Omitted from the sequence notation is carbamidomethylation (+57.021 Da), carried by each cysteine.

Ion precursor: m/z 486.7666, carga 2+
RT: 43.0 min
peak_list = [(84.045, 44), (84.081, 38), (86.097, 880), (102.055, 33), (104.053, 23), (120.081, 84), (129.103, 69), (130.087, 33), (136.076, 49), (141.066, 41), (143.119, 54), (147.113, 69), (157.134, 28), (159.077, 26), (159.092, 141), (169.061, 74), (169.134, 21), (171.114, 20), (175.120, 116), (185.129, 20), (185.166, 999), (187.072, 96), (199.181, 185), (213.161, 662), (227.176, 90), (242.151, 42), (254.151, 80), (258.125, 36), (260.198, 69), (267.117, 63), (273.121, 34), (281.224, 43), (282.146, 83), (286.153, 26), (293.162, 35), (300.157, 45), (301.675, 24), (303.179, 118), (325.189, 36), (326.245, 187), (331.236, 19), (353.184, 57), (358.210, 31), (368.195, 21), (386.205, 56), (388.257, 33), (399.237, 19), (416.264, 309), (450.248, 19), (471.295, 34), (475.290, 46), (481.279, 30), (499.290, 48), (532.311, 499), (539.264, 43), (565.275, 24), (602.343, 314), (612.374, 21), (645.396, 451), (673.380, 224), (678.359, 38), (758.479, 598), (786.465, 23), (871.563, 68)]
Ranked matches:
1. EGLAWLQR [99%]
PTMs: none
Elemental formula: C44H69N13O12
Theoretical neutral mass: 971.5189 Da
Error: -0.2 ppm
Observed mass: 971.519 Da
Peak identities:
| m/z | ion |
|---|---|
| 175.120 | y1 |
| 303.179 | y2 |
| 416.264 | y3 |
| 602.343 | y4 |
| 301.675 | y4^2+ |
| 673.380 | y5 |
| 786.465 | y6 |
| 187.072 | b2 |
| 300.157 | b3 |
| 286.153 | y2-NH3 |
| 399.237 | y3-NH3 |
| 293.162 | y4-NH3^2+ |
| 169.061 | b2-H2O |
| 282.146 | b3-H2O |
| 353.184 | b4-H2O |
| 539.264 | b5-H2O |
| 102.055 | a1 |
| 159.077 | a2 |
| 242.151 | GLA internal |
| 84.045 | immonium E-H2O |
| 86.097 | immonium L/I |
| 159.092 | immonium W |
Apparently also in the isolation window: VLLLGSGALK (2+), giving y1 147.113, b2 213.161, y2 260.198, b3 326.245, y3 331.236, y4 388.257, y5 475.290, y6 532.311, y7 645.396, y8 758.479, y9 871.563

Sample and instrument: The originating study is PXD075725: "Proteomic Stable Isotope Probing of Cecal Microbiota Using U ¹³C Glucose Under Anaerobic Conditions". Proteomic stable isotope probing was used to identify active members of mouse cecal microbiota that assimilate carbon from glucose. Cecal microbiota were incubated anaerobically in deoxygenated M9 medium with 100% U-13C glucose, and proteins were analysed by metaproteomics to measure 13C incorporation. The sample: organism: mouse cecal microbiota; treatment: 100% U-13C glucose labelling; medium: deoxygenated M9 medium with 0.3 g/L sodium thioglycolate; setting: anaerobic incubation. Peptides were produced with trypsin as the protease. Instrument: Orbitrap Fusion Lumos, HCD.